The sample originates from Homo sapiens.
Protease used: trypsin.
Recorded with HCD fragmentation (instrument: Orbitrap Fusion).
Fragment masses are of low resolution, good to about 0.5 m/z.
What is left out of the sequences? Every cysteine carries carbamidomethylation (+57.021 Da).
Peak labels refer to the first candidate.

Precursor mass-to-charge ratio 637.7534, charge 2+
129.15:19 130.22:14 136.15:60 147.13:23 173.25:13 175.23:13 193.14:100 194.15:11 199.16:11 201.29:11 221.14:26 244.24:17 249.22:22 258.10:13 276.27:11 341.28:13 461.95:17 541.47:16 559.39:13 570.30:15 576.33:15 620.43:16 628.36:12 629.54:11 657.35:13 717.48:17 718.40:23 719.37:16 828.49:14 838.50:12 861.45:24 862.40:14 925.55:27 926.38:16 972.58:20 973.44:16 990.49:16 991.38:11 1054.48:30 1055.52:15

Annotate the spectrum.
147.13 → y1
276.27 → y2
576.33 → y4
838.50 → y6
925.55 → y7
1054.48 → y8
221.14 → b2
129.15 → y1-H2O
559.39 → y4-NH3
193.14 → a2
136.15 → Y immonium
926.38 → y7 M+1
1055.52 → y8 M+1

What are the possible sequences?
GYESDM[Oxidation]NWEK (99%)

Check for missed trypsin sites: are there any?
Count: 0.

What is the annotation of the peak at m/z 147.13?
The signal at m/z 147.13 is annotated y1: the last residue (K), charge 1+.

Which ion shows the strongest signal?
The peak at m/z 193.14 comes from a2, that is, the first 2 residues (GY), charge 1+, minus CO.